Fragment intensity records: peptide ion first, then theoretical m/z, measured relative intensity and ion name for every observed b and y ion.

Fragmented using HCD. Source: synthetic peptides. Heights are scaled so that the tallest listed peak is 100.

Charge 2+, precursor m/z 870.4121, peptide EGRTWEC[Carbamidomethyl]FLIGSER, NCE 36
175.12 [100] = y1
805.89 [82] = y13(2+)
981.48 [73] = y8
448.22 [65] = y4
1110.52 [64] = y9
1296.60 [35] = y10
343.17 [34] = b3
1179.53 [34] = b9
561.30 [32] = y5
759.34 [29] = b6
821.45 [29] = y7
1066.44 [29] = b8
1397.65 [29] = y11
674.38 [27] = y6
919.37 [17] = b7
1292.61 [17] = b10
391.19 [13] = y3
533.72 [11] = b8(2+)
1565.71 [9] = b13
444.22 [8] = b4
630.30 [8] = b5
304.16 [5] = y2
460.19 [5] = b7(2+)
777.38 [4] = y12(2+)
1349.63 [4] = b11

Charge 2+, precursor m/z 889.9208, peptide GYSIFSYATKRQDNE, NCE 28
890.43 [100] = y7
308.12 [11] = b3
759.37 [10] = b13(2+)
1211.57 [10] = y10
679.82 [9] = y11(2+)
1358.63 [9] = y11
779.88 [8] = y13(2+)
961.47 [8] = y8
661.29 [5] = y5
1124.53 [5] = y9
736.36 [4] = y12(2+)
221.09 [3] = b2
421.21 [3] = b4
606.29 [3] = y10(2+)
789.38 [3] = y6
816.39 [3] = b14(2+)
701.86 [1] = b12(2+)
861.41 [1] = y14(2+)

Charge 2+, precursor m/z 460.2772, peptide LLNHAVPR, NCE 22
347.19 [100] = y6(2+)
442.28 [41] = y4
693.38 [40] = y6
403.74 [38] = y7(2+)
579.34 [29] = y5
272.17 [27] = y2
227.18 [20] = b2
290.17 [19] = y5(2+)
648.38 [18] = b6
371.24 [17] = y3
478.28 [13] = b4
549.31 [13] = b5
341.22 [10] = b3
175.12 [3] = y1
806.46 [2] = y7

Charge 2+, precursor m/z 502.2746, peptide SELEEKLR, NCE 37
674.38 [100] = y5
217.08 [96] = b2
787.47 [89] = y6
545.34 [72] = y4
416.30 [35] = y3
175.12 [31] = y1
394.24 [30] = y6(2+)
288.20 [16] = y2
330.17 [9] = b3
458.76 [4] = y7(2+)
337.70 [3] = y5(2+)
916.51 [3] = y7
273.17 [2] = y4(2+)

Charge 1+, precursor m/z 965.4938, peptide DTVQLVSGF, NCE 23
656.36 [100] = b6
557.29 [83] = b5
743.39 [34] = b7
444.21 [23] = b4
650.35 [13] = y6
522.29 [10] = y5
800.41 [10] = b8
310.14 [3] = y3
316.15 [3] = b3
409.21 [2] = y4
749.42 [2] = y7

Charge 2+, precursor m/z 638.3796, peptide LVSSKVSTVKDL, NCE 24
572.83 [100] = b11(2+)
532.30 [60] = y10(2+)
1063.60 [54] = y10
213.16 [46] = b2
581.84 [43] = y11(2+)
901.54 [37] = b9
375.22 [33] = y3
515.32 [22] = b5
662.37 [20] = y6
761.44 [15] = y7
614.39 [13] = b6
247.13 [12] = y2
976.57 [8] = y9
1029.63 [8] = b10
300.19 [7] = b3
575.34 [6] = y5
701.42 [6] = b7
802.47 [6] = b8
889.54 [5] = y8
387.22 [4] = b4
474.29 [4] = y4
132.10 [2] = y1
488.79 [2] = y9(2+)

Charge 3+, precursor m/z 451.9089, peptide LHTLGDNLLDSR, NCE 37
262.15 [100] = y2
377.18 [42] = y3
251.15 [29] = b2
490.26 [29] = y4
352.20 [15] = b3
175.12 [11] = y1
751.37 [9] = b7
637.33 [7] = b6
522.30 [4] = b5
465.28 [3] = b4
603.35 [3] = y5
864.46 [1] = b8